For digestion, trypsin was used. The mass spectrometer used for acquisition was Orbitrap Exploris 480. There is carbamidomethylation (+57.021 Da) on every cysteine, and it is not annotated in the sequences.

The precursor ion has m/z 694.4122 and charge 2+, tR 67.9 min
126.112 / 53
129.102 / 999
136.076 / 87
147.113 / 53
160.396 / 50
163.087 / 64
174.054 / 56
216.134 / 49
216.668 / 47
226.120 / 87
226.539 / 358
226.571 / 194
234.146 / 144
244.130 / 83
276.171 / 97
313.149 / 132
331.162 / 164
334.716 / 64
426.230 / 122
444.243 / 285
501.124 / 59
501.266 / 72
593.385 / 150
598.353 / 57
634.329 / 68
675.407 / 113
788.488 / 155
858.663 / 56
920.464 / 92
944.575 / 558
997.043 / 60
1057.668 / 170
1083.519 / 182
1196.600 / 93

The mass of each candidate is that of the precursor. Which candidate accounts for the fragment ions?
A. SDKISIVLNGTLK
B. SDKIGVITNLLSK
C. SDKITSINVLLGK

Pick B, SDKIGVITNLLSK.

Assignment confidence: firm, 99%
Explained peaks:
y1-H2O	129.102
y1	147.113
y2-H2O	216.134
y2	234.146
DK internal	244.130
b3-H2O	313.149
b3	331.162
b4-H2O	426.230
b4	444.243
b5	501.266
y11(2+)	593.385
y6	675.407
y7	788.488
y9	944.575
y10	1057.668